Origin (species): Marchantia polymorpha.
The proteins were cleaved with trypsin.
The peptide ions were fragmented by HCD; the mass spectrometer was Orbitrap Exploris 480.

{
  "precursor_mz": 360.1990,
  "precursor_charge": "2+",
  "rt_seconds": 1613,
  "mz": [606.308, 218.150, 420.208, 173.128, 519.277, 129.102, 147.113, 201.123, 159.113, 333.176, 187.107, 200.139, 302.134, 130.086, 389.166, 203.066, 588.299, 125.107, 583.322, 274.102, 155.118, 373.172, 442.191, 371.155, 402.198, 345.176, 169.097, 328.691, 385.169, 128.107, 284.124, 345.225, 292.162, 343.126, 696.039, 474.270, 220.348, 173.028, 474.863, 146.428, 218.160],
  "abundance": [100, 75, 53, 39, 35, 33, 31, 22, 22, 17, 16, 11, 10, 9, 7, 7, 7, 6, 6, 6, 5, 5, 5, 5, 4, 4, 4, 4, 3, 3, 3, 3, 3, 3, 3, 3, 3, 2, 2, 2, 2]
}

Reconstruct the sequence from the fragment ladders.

For the precursor at m/z 360.1990 in charge state 2+, the neutral mass is 718.383 Da.

Series: y; read from: C-terminus; start: water plus a proton (19.018):
y1 147.113: +128.095 = K
y2 218.150: +71.037 = A
y3 333.176: +115.026 = D
y4 420.208: +87.032 = S
y5 519.277: +99.069 = V
y6 606.308: +87.031 = S
Remainder from the last y ion to MH+: 113.08 = L/I

The matching sequence is LSVSDAK, which has a calculated mass of 718.386 Da. The mass differences alone cannot distinguish L from I.

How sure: secure
Peak labels: 129.102 is y1-H2O+, 130.086 is y1-NH3+, 147.113 is y1+, 159.113 is internal-SV-CO, 169.097 is internal-SV-H2O, 173.128 is a2+, 187.107 is internal-SV, 200.139 is y2-H2O+, 201.123 is b2+, 203.066 is internal-SD, 218.150 is y2+, 274.102 is internal-SDA, 284.124 is internal-VSD-H2O, 302.134 is internal-VSD, 333.176 is y3+, 373.172 is internal-VSDA, 389.166 is internal-SVSD, 402.198 is y4-H2O+, 420.208 is y4+, 519.277 is y5+, 588.299 is y6-H2O+, 606.308 is y6+